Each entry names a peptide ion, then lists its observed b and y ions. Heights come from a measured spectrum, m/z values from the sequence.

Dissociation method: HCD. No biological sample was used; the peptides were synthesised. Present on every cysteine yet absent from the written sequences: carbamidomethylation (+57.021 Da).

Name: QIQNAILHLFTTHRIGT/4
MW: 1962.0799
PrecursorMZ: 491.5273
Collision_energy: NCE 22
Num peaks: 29
120.066 2 y1
242.150 17 b2
292.169 10 y5++
342.693 4 y6++
393.217 3 y7++
394.884 18 y10+++
432.579 27 y11+++
446.272 9 y4
459.761 8 b8++
466.751 9 y8++
470.273 54 y12+++
484.251 3 b4
493.953 39 y13+++
523.293 19 y9++
531.967 100 y14+++
555.289 6 b5
574.653 47 y15+++
583.331 14 y5
591.823 68 y10++
612.348 10 y16+++
648.365 89 y11++
668.373 5 b6
684.379 7 y6
704.907 40 y12++
740.425 21 y13++
785.426 8 y7
797.447 17 y14++
932.495 8 y8
1045.579 4 y9

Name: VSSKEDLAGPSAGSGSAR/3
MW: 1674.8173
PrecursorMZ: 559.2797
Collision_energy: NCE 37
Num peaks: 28
175.119 13 y1
187.108 8 b2
246.156 2 y2
333.188 4 y3
390.210 17 y4
395.196 23 y9++
423.707 2 y10++
444.227 2 b9++
459.225 2 y11++
477.242 23 y5
531.277 4 b5
534.263 100 y6
536.269 2 b11++
573.281 3 y13++
605.300 57 y7
646.304 13 b6
672.326 2 b15++
692.332 73 y8
701.850 1 y15++
745.366 2 y16++
759.388 13 b7
789.385 24 y9
830.425 8 b8
846.406 20 y10
887.447 16 b9
917.444 7 y11
1030.528 2 y12
1145.555 1 y13

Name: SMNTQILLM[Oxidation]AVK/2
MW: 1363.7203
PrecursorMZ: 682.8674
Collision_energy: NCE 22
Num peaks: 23
147.113 53 y1
219.080 39 b2
246.181 22 y2
317.218 34 y3
333.123 28 b3
434.170 35 b4
464.254 44 y4
466.286 5 y8++
516.810 5 y9++
562.229 30 b5
573.831 53 y10++
577.338 53 y5
675.313 34 b6
690.422 100 y6
788.397 15 b7
803.506 100 y7
901.481 13 b8
931.565 56 y8
1032.612 46 y9
1048.517 11 b9
1119.554 14 b10
1146.655 49 y10
1218.622 28 b11

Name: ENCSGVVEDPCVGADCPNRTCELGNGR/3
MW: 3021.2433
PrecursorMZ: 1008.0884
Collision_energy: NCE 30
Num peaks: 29
175.119 2 y1
232.140 1 y2
244.093 4 b2
403.205 1 y4
404.123 5 b3
516.289 3 y5
531.759 1 y9++
548.177 3 b5
637.307 3 y11++
645.331 1 y6
647.245 6 b6
717.322 27 y12++
746.314 2 b7
774.836 1 y13++
805.362 1 y7
810.354 1 y14++
838.865 13 y15++
875.356 1 b8
888.399 3 y16++
906.410 1 y8
968.415 2 y17++
1016.941 100 y18++
1074.454 14 y19++
1138.976 17 y20++
1188.510 24 y21++
1238.044 3 y22++
1266.555 7 y23++
1310.071 5 y24++
1433.637 2 y12

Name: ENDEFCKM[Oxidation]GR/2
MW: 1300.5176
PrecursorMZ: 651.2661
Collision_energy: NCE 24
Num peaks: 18
175.119 6 y1
232.140 45 y2
244.093 18 b2
359.120 29 b3
379.176 55 y3
407.689 22 y6++
472.210 89 y7++
488.162 28 b4
507.271 48 y4
529.723 89 y8++
586.745 100 y9++
635.231 15 b5
667.301 92 y5
795.261 8 b6
814.370 95 y6
923.356 6 b7
943.412 39 y7
1058.439 34 y8

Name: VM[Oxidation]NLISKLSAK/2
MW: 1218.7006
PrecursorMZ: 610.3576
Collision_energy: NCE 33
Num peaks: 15
147.113 28 y1
218.150 18 y2
247.111 65 b2
305.182 30 y3
361.154 59 b3
418.266 20 y4
474.238 27 b4
487.306 15 y9++
546.361 11 y5
560.823 43 y10++
587.322 9 b5
633.393 79 y6
746.477 100 y7
859.561 32 y8
973.604 83 y9

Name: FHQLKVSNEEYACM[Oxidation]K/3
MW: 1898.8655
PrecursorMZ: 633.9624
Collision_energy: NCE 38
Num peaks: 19
147.113 14 y1
285.135 100 b2
294.148 16 y2
344.643 2 y5++
413.193 38 b3
420.740 2 b7++
454.179 14 y3
525.216 17 y4
526.277 15 b4
606.804 3 b10++
654.372 4 b5
688.279 14 y5
744.347 2 y12++
753.441 3 b6
817.322 6 y6
840.473 2 b7
946.365 3 y7
1147.439 6 y9
1212.601 2 b10